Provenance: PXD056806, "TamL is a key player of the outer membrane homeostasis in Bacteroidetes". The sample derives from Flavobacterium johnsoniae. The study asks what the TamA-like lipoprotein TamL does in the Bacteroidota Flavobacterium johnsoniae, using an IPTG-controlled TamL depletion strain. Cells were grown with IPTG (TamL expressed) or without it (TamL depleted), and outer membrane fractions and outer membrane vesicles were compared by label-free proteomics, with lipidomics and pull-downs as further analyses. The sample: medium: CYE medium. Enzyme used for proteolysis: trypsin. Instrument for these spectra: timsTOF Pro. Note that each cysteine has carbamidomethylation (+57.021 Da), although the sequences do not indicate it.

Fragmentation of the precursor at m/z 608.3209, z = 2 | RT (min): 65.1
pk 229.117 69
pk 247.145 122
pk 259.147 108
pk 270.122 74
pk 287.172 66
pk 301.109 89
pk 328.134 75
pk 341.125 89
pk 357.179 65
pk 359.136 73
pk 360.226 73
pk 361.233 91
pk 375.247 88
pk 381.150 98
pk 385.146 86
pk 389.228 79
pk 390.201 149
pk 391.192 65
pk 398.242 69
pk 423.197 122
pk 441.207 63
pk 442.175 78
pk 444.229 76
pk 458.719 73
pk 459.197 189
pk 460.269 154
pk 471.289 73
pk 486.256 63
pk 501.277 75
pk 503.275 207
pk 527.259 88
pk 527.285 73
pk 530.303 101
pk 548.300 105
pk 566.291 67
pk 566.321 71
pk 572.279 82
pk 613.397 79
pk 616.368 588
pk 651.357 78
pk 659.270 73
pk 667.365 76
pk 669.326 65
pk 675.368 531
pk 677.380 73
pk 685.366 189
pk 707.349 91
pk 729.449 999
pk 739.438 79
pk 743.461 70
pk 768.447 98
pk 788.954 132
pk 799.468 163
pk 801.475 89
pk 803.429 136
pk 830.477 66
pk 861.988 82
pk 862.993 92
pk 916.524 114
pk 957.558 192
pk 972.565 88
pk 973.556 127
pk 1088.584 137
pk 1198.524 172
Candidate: GADGWILINEK
Confidence: 0.99
Mods: none
Calculated mass: 1214.6295 Da
Precursor error: -1.9 ppm
Protein match: PhnA protein-like protein (Fjoh_4456, A5FBG1)
Position in protein: 36-46
Observed mass: 1214.627 Da
Ions assigned:
pk 229.117 69 "n/a"
pk 247.145 122 "n/a"
pk 259.147 108 "n/a"
pk 270.122 74 "n/a"
pk 287.172 66 "n/a"
pk 301.109 89 "b4"
pk 328.134 75 "n/a"
pk 341.125 89 "n/a"
pk 357.179 65 "internal INE"
pk 359.136 73 "internal DGW"
pk 360.226 73 "n/a"
pk 361.233 91 "n/a"
pk 375.247 88 "n/a"
pk 381.150 98 "n/a"
pk 385.146 86 "n/a"
pk 389.228 79 "n/a"
pk 390.201 149 "y3"
pk 391.192 65 "n/a"
pk 398.242 69 "n/a"
pk 423.197 122 "n/a"
pk 441.207 63 "n/a"
pk 442.175 78 "n/a"
pk 444.229 76 "n/a"
pk 458.719 73 "n/a"
pk 459.197 189 "n/a"
pk 460.269 154 "n/a"
pk 471.289 73 "n/a"
pk 486.256 63 "y4-NH3"
pk 501.277 75 "n/a"
pk 503.275 207 "y4"
pk 527.259 88 "n/a"
pk 527.285 73 "n/a"
pk 530.303 101 "n/a"
pk 548.300 105 "n/a"
pk 566.291 67 "n/a"
pk 566.321 71 "n/a"
pk 572.279 82 "n/a"
pk 613.397 79 "n/a"
pk 616.368 588 "y5"
pk 651.357 78 "n/a"
pk 659.270 73 "n/a"
pk 667.365 76 "n/a"
pk 669.326 65 "n/a"
pk 675.368 531 "n/a"
pk 677.380 73 "n/a"
pk 685.366 189 "n/a"
pk 707.349 91 "n/a"
pk 729.449 999 "y6"
pk 739.438 79 "n/a"
pk 743.461 70 "n/a"
pk 768.447 98 "n/a"
pk 788.954 132 "n/a"
pk 799.468 163 "n/a"
pk 801.475 89 "n/a"
pk 803.429 136 "n/a"
pk 830.477 66 "n/a"
pk 861.988 82 "n/a"
pk 862.993 92 "n/a"
pk 916.524 114 "n/a"
pk 957.558 192 "n/a"
pk 972.565 88 "y8"
pk 973.556 127 "n/a"
pk 1088.584 137 "n/a"
pk 1198.524 172 "n/a"